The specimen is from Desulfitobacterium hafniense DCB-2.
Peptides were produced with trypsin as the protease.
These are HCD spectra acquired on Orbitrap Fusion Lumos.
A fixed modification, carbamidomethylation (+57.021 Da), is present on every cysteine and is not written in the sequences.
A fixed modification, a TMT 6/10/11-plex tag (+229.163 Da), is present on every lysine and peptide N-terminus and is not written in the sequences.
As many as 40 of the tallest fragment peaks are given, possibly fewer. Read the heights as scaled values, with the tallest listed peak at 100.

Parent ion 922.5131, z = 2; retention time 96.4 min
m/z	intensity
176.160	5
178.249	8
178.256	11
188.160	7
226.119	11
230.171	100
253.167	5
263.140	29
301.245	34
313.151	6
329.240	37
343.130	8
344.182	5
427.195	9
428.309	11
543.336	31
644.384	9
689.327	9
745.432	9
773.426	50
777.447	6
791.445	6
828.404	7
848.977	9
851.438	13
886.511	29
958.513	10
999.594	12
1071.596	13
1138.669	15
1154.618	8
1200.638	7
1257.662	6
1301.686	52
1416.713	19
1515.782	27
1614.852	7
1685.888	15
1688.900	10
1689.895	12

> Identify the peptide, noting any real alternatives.
VVDTEIIRPQSNPF
Confidence: confident, 99%

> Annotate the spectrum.
226.12  internal PQ
230.17  cleaved tag
263.14  y(2)
301.25  a(1)
313.15  internal PQS
329.24  b(1)
344.18  internal TEI
427.20  internal PQSN
428.31  b(2)
543.34  b(3)
644.38  b(4)
689.33  y(6)
745.43  a(5)
773.43  b(5)
791.45  b(12)++
828.40  y(7)-NH3
886.51  b(6)
958.51  y(8)
999.59  b(7)
1071.60  y(9)
1138.67  b(8)-NH3
1200.64  y(10)
1301.69  y(11)
1416.71  y(12)
1515.78  y(13)

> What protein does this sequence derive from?
Dihydroxy-acid dehydratase (ilvD, B8FU95), residues 354 to 367.

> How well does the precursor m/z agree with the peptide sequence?
The mass error is +4.0 ppm, as the calculated m/z is 922.5094.

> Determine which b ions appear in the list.
b1, b2, b3, b4, b5, b6, b7 and b12.